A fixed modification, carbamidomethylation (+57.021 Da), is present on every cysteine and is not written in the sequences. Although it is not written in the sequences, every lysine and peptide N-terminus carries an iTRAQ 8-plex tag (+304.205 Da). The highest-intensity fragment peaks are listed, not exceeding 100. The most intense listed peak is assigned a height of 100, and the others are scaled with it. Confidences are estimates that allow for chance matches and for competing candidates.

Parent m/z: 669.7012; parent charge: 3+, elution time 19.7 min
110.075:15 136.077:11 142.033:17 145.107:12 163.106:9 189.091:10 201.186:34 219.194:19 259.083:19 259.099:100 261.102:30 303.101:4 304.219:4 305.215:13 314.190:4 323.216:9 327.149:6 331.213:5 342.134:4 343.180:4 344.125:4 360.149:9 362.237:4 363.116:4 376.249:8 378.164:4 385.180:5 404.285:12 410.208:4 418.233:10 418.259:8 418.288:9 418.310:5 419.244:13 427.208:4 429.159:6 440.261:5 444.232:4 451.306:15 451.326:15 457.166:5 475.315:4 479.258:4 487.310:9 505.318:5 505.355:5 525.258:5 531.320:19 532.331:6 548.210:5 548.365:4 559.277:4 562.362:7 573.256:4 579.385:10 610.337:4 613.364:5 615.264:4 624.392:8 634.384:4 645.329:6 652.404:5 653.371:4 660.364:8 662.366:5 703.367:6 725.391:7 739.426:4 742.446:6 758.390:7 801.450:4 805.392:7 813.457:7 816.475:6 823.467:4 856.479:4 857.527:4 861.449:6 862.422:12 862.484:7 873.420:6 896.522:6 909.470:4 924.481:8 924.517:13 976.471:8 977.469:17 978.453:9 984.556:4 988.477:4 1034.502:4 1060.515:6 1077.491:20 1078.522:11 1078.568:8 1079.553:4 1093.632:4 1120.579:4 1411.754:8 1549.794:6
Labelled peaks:
| m/z | ion |
|---|---|
| 451.326 | y1 +K |
| 579.385 | y2 +Q |
| 742.446 | y3 +Y |
| 856.479 | y4 +N |
| 984.556 | y5 +Q |
| 652.404 | b3 +ISF |
| 739.426 | b4 +S |
| 924.517 | b6 +GQ |
| 562.362 | y2-NH3 |
| 487.310 | b2-H2O |
| 634.384 | b3-H2O |
| 1411.754 | b10-NH3 |
| 624.392 | a3 |
| 896.522 | a6 |
| 136.077 | Imm-Y |
| 305.215 | tag ion |
Candidate sequences:
  ISFSGQVQNYQK	90%
Calculated mass: 2006.1046 Da
Backbone bonds with an ion: 8 of 11
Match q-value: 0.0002

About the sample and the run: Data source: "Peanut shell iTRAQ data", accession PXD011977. The material is from Arachis hypogaea. Sample details: run type: fraction series; material: shell; extract: high-pH reversed-phase peptide fraction; itraq channels: mixed treatment conditions. Proteolysis: trypsin. Measured on TripleTOF 5600.